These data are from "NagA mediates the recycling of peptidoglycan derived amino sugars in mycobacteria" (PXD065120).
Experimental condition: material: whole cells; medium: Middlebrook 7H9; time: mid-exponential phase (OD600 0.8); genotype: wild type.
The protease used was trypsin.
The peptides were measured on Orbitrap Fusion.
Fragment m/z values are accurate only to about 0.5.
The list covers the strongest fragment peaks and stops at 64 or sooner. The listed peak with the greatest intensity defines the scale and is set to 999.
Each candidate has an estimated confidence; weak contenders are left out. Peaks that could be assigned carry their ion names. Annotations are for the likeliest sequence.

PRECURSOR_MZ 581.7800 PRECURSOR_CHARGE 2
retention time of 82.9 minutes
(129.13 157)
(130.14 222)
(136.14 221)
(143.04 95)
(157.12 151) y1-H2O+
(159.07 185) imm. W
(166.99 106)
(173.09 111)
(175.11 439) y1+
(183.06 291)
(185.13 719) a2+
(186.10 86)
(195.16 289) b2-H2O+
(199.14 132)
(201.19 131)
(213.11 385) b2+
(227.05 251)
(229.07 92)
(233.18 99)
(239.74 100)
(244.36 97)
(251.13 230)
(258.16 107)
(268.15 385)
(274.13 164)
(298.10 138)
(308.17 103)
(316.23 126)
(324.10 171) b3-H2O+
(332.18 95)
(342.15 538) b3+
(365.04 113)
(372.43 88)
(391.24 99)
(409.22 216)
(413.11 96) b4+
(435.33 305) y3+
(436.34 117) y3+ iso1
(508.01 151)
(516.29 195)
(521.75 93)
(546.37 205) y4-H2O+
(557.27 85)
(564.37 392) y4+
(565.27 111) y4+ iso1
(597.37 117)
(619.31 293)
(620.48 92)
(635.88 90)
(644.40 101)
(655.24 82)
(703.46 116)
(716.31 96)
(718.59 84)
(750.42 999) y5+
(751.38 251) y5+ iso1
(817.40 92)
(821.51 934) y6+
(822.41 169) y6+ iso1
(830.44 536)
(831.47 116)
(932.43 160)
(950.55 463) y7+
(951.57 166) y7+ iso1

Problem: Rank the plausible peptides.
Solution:
1. DPEAWEFIR - confident

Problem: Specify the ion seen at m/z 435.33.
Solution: At m/z 435.33: y3+, corresponding to the last 3 residues (FIR), charge 1+.

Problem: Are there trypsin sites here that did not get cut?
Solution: None.

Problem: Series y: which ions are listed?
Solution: y1, y3, y4, y5, y6 and y7.

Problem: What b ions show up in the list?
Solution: b2, b3 and b4.